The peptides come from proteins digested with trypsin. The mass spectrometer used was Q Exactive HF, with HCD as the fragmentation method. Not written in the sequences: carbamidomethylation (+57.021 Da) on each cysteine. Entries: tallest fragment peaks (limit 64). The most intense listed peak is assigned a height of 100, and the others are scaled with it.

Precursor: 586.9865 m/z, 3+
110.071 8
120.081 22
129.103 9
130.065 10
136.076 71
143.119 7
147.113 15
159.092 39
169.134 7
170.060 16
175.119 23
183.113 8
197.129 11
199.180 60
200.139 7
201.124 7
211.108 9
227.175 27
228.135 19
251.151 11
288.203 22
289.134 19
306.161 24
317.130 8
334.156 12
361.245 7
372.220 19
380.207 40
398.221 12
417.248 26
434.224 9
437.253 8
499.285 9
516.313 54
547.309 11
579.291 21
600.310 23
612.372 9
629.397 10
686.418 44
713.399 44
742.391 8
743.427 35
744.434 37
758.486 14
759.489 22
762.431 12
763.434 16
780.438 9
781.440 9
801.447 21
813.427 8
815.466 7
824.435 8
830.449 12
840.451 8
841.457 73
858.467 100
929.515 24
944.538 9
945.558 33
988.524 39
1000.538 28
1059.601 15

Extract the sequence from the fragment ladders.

Precursor (3+) at m/z 586.9865: neutral mass 1757.938 Da.

Take water plus a proton (19.018) as the start and read the y series from the C-terminus:
y1 175.119: +156.101 = R
y2 288.203: +113.084 = L/I
y3 417.248: +129.045 = E
y4 516.313: +99.065 = V
y5 629.397: +113.084 = L/I
y6 686.418: +57.021 = G
y7 801.447: +115.029 = D
y8 858.467: +57.020 = G
y10 1000.538: +142.071 = perhaps A + A
What remains between the final y ion and the whole peptide (MH+)? 758.41 = a gap that this step does not resolve

b series, read from the N-terminus, starting from a proton (1.007):
b2 227.175: +226.168 = perhaps L/I + L/I
b? 499.285: +272.110 = a gap that this step does not resolve
b? 612.372: +113.087 = L/I
b? 830.449: +218.077 = tentatively A + M(+15.99), or M + S, order unknown

Across the two ladders, b 612.372 to the complement of y 1000.538: 147.04 = M(+15.99)
Across the two ladders, b 830.449 to the complement of y 1000.538: 71.03 = A
Across the two ladders, b 830.449 to the complement of y 858.467: 71.04 = A

From these steps alone: [226.168 Da][272.110 Da]LM[Oxidation]AAGDGLVELR. L stands for leucine or isoleucine, which have the same mass.

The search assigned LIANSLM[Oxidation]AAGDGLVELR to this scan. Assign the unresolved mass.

The gap of 226.168 is LI, calculated 226.168.
The gap of 272.110 is ANS, calculated 272.112.
The whole peptide comes to 1757.935 Da, against 1757.938 measured.

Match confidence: 99%
Annotation: 175.119 -> y1, 288.203 -> y2, 417.248 -> y3, 516.313 -> y4, 629.397 -> y5, 686.418 -> y6, 801.447 -> y7, 858.467 -> y8, 1000.538 -> y10, 227.175 -> b2, 499.285 -> b5, 612.372 -> b6, 830.449 -> b8, 840.451 -> y8-H2O, 199.180 -> a2, 183.113 -> internal SL-H2O, 201.124 -> internal SL